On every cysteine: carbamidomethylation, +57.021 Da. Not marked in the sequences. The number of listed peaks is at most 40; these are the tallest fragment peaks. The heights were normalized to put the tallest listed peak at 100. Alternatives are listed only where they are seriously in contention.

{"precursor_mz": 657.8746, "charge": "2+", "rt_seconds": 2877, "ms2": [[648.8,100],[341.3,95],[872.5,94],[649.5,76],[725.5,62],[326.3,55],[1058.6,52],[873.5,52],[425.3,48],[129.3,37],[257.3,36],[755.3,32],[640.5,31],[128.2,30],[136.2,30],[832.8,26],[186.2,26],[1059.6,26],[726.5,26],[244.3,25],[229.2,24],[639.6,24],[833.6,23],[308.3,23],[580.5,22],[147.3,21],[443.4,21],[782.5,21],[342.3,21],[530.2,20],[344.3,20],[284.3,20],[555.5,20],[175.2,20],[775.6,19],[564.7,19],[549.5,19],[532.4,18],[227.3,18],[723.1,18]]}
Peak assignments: y1 +K 147.3 | y2 +P 244.3 | y3 +P 341.3 | y8 725.5 | y9 +F 872.5 | y11 +SV 1058.6 | y11 2+ 530.2 | y12 2+ +T 580.5 | b2 +[Acetyl]-LT 257.3 | b3 +S 344.3 | b4 +V 443.4 | b8 775.6 | y1-H2O 129.3 | y2-NH3 227.3 | b3-H2O 326.3 | b4-H2O 425.3 | a1 128.2 | a2 229.2 | precursor-H2O 2+ 648.8 | y8 13C 726.5 | y9 13C 873.5 | y11 13C 1059.6
Proposed peptides: {"[Acetyl]-LTSVFGGAAKPPK": 0.80}
Observed mass: 1313.735 Da

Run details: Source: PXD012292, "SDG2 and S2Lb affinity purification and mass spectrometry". Material from Arabidopsis thaliana was analysed. Recorded for this sample: material: seedlings; time: 10 days old. The protein sample was treated with trypsin for digestion. MS/MS acquired on Orbitrap Fusion. Fragment tolerance: 0.5 m/z.